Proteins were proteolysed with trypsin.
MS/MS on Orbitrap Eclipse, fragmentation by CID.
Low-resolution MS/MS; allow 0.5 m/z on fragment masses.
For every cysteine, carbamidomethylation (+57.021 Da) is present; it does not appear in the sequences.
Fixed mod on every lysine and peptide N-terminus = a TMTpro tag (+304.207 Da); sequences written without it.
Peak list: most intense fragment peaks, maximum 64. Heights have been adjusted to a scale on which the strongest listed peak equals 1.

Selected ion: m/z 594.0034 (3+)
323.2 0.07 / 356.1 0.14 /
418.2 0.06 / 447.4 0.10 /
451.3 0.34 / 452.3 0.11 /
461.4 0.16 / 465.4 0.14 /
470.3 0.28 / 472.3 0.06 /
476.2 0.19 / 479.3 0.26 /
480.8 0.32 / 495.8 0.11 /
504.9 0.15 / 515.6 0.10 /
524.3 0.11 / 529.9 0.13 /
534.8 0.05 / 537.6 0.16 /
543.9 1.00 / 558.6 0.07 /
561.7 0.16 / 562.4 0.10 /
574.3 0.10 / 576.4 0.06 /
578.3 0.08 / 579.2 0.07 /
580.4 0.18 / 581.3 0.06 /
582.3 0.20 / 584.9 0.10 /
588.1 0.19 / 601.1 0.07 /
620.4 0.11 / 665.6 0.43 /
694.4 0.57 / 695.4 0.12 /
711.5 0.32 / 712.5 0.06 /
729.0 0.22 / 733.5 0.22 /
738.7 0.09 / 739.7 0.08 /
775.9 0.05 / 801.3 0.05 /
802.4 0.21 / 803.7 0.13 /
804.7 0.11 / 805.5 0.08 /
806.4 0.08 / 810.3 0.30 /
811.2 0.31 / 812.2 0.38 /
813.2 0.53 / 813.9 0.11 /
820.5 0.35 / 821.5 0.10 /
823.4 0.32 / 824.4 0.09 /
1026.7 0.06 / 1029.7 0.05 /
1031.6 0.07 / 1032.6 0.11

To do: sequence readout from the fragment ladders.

Precursor m/z = 594.0034, charge = 3+, neutral mass = 1778.988 Da.

y series from the C-terminal end, starting value H2O + H+ (19.018):
y1 451.3: +432.3 = K(+304.21)
y2 580.4: +129.1 = E
y3 694.4: +114.0 = N
y4 823.4: +129.0 = E
What remains between the final y ion and the whole peptide (MH+)? 956.6 = a gap of unknown composition

b series | from N-terminus | start H+ (1.007):
b1 418.2: +417.2 = L/I with the terminal +304.21
b3 620.4: +202.2 = a gap (could be A + M, or D + S, or T + T, in either order)
b4 733.5: +113.1 = L/I
b5 820.5: +87.0 = S

Across the two ladders, b 820.5 to the complement of y 823.4: 137.1 = H

What the steps support is L[202.2]LSHENEK; they leave the rest open. Any L could be I.

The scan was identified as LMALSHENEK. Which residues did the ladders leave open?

- MA: calculated 202.078, observed 202.2
Its calculated mass is 1778.985 Da, and the precursor gives 1778.988.

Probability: 99%
Annotated peaks: b_7^2 at 543.9, y_3 at 694.4, b_9^2 at 665.6, b_5 at 820.5, y_1 at 451.3, y_5^2 at 480.8, y_4 at 823.4, b_6-H2O^2 at 470.3, b_6^2 at 479.3, b_4 at 733.5, parent-H2O^3 at 588.1, y_2 at 580.4, y_3 M+1 at 695.4, y_1 M+1 at 452.3, y_6^2 at 524.3, b_3 at 620.4, y_2-H2O at 562.4, b_5 M+1 at 821.5, y_4 M+1 at 824.4, y_4-NH3 at 806.4, b_8^2 at 601.1, y_2 M+1 at 581.3, b_1 at 418.2, b_7-H2O^2 at 534.8